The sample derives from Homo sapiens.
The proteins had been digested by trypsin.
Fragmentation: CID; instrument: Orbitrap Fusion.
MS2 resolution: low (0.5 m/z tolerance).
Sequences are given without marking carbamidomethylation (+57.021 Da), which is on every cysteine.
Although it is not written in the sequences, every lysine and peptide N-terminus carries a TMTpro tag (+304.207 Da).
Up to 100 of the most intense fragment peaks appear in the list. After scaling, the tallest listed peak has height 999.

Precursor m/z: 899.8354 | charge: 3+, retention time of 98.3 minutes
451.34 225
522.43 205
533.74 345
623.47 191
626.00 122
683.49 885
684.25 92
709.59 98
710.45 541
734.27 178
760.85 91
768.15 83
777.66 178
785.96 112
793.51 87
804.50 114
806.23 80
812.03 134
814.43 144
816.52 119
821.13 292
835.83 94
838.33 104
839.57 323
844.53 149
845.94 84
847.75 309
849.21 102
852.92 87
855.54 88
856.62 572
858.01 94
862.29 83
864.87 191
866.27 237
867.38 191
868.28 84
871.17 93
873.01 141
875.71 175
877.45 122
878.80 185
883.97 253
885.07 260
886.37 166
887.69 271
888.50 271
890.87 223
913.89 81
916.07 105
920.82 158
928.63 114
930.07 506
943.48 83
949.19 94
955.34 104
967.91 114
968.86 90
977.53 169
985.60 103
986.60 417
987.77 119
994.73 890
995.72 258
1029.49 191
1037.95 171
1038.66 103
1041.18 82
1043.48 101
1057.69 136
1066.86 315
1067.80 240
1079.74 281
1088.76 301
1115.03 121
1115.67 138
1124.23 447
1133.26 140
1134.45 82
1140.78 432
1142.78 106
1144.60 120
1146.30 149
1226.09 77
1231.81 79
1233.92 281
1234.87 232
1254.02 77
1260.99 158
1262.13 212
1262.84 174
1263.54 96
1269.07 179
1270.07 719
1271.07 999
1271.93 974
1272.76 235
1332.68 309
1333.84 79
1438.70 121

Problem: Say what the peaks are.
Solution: {"y1+": 451.34, "y2+": 522.43, "b4++": 533.74, "y3+": 623.47, "b6++": 626.00, "b7++": 683.49, "y4+": 710.45, "y12++": 768.15, "b9++": 777.66, "y13++": 816.52, "b10++": 821.13, "y5+": 839.57, "b11-H2O++": 847.75, "b11++": 856.62, "b12++": 930.07, "y6+": 986.60, "y6+ iso1": 987.77, "b13++": 994.73, "y7+": 1057.69, "b4+": 1066.86, "b4+ iso1": 1067.80, "b15++": 1088.76, "b16++": 1124.23, "y16++": 1140.78, "y8+": 1144.60, "y9+": 1231.81, "y10+": 1332.68, "y10+ iso1": 1333.84}

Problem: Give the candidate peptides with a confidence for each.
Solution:
#1 LSKEPSDTSSAFESTAK | almost certain

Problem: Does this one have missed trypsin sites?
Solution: missed=1; after K3.

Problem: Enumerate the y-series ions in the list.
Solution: y1, y2, y3, y4, y5, y6, y7, y8, y9, y10, y12, y13 and y16.